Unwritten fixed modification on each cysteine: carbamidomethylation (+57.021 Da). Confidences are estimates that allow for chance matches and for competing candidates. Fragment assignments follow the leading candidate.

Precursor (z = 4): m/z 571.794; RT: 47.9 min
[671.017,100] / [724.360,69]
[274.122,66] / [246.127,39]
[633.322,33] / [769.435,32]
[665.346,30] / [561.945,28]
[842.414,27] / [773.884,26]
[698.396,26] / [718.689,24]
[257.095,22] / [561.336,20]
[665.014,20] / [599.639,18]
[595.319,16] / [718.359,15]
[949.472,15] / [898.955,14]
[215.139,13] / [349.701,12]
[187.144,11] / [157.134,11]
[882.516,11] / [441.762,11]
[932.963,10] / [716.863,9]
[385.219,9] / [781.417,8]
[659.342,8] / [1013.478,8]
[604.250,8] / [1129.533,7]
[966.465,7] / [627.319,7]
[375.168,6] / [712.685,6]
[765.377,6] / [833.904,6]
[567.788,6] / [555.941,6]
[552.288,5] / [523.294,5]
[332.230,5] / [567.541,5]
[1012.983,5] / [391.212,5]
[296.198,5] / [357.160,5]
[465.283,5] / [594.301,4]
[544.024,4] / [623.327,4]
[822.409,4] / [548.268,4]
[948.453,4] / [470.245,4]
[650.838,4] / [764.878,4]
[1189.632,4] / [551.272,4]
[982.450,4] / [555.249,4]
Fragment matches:
ion	m/z
y3 +GKK	332.230
y5 +TQ	561.336
y6 +H	698.396
y6^2	349.701
y7 +A	769.435
y7^2	385.219
y8 +L	882.516
y8^2	441.762
y9^2 +Y	523.294
y11 +GS	1189.632
y11^2	595.319
y13^2 +NE	716.863
y14^2 +N	773.884
y15^2 +H	842.414
y15^3	561.945
y16^2 +L	898.955
y16^3	599.639
y17^2 +T	949.472
y17^3	633.322
y18^3 +L	671.017
y19^3 +C	724.360
b2 +LC	274.122
b9^2	548.268
y12-H2O^2	650.838
y14-H2O^2	764.878
y14-NH3^2	765.377
y15-NH3^2	833.904
b4-H2O	470.245
a2	246.127
p-NH3^4	567.541
internal LT-CO	187.144
internal LT	215.139
internal CLT-H2O	357.160
internal CLT	375.168
internal LTLH	465.283
p-NH3^4 isotope	567.788
Ranked matches:
1) LCLTLHNNEGSYLAHTQGKK (prob. 99%)
PTMs: only the fixed ones
Chemical formula: C98H158N30O31S
Theoretical neutral mass: 2283.1430 Da
Intensity explained: 73%
Bonds covered: 14 of 19
Species: Homo sapiens
Observed mass: 2283.147 Da

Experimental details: The sample material stems from Homo sapiens. Experimental condition: strain: U2OS; extract: His10-SUMO-2 conjugate purification (denaturing). For digestion, trypsin was used. MS2 fragmentation method: HCD.